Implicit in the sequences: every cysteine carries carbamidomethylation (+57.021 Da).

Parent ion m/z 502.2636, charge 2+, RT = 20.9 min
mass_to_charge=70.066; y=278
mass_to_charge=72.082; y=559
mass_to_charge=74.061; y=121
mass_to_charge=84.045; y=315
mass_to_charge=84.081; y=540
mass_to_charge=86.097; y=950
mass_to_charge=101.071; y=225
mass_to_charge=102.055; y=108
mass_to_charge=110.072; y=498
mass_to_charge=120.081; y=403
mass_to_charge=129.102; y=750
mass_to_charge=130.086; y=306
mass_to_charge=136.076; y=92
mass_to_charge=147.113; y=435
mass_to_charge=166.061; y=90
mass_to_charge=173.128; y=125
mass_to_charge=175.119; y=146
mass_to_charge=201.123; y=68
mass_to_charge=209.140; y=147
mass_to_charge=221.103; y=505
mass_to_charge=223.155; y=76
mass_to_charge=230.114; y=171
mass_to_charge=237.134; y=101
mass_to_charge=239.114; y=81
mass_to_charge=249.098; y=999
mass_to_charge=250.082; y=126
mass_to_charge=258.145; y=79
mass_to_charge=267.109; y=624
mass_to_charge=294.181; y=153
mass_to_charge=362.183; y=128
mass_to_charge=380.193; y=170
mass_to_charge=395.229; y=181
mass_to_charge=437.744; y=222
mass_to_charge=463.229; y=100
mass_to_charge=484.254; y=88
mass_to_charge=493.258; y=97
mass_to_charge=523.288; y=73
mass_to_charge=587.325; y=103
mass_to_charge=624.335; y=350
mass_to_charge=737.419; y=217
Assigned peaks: 147.113 y1 +K; 294.181 y2 +F; 395.229 y3 +T; 523.288 y4 +Q; 624.335 y5 +T; 737.419 y6 +I; 437.744 y7++ +H; 267.109 b2 +EH; 380.193 b3 +I; 129.102 y1-H2O; 130.086 y1-NH3; 249.098 b2-H2O; 362.183 b3-H2O; 463.229 b4-H2O; 102.055 a1; 239.114 a2; 493.258 parent-H2O++; 230.114 internal-TQ; 74.061 imm T; 84.045 imm E-H2O; 84.081 imm K-NH3; 86.097 imm L/I; 101.071 imm Q; 110.072 imm H; 120.081 imm F
Top hit: EHITQTFK (high)
Mods: none; Precursor mass error: -0.8 ppm; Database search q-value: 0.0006; Order taken from the database: none

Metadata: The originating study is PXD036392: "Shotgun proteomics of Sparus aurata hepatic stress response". Material from Sparus aurata was analysed. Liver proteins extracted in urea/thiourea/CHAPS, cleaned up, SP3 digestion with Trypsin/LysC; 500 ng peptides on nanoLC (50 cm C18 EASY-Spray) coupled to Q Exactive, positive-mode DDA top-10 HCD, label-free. Proteins were proteolysed with trypsin. Note that the instrument was Q Exactive.